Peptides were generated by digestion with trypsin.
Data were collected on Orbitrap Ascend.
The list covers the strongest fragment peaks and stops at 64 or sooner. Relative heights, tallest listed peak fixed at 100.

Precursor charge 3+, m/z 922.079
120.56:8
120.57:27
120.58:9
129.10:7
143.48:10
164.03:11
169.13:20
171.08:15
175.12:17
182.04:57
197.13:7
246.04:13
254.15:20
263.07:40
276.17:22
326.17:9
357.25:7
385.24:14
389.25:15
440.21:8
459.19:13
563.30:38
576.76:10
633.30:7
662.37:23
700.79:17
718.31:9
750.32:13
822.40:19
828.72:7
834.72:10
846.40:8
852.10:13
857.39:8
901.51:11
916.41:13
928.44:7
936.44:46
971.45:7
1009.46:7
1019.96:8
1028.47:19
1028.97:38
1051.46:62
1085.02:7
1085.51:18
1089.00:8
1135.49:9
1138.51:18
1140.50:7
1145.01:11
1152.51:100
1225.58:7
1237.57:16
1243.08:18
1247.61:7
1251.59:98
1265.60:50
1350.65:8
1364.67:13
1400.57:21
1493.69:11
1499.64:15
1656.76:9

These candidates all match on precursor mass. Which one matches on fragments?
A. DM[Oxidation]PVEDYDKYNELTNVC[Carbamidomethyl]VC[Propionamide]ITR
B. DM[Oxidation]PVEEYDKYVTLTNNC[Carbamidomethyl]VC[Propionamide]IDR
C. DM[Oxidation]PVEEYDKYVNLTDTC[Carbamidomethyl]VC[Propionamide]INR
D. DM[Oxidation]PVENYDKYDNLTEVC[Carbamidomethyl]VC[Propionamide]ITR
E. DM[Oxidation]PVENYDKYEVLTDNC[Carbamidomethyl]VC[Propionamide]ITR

Candidate E, DM[Oxidation]PVENYDKYEVLTDNC[Carbamidomethyl]VC[Propionamide]ITR.

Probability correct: 90%
Marked peaks: 169.13 is internal PV-CO, 175.12 is y1, 197.13 is internal PV, 263.07 is b2, 276.17 is y2, 326.17 is internal PVE, 389.25 is y3, 440.21 is internal PVEN, 459.19 is b4, 563.30 is y4, 576.76 is y9 2+, 633.30 is y10 2+, 662.37 is y5, 700.79 is b11 2+, 718.31 is internal PVENYD, 750.32 is b12 2+, 822.40 is y6, 834.72 is y20 3+, 857.39 is b14 2+, 916.41 is p-NH3 3+, 936.44 is y7, 1051.46 is y8, 1089.00 is y17 2+, 1135.49 is y9-NH3, 1145.01 is y18-NH3 2+, 1152.51 is y9, 1243.08 is y20-NH3 2+, 1251.59 is y20 2+, 1265.60 is y10, 1364.67 is y11, 1400.57 is b11, 1499.64 is b12, 1656.76 is y13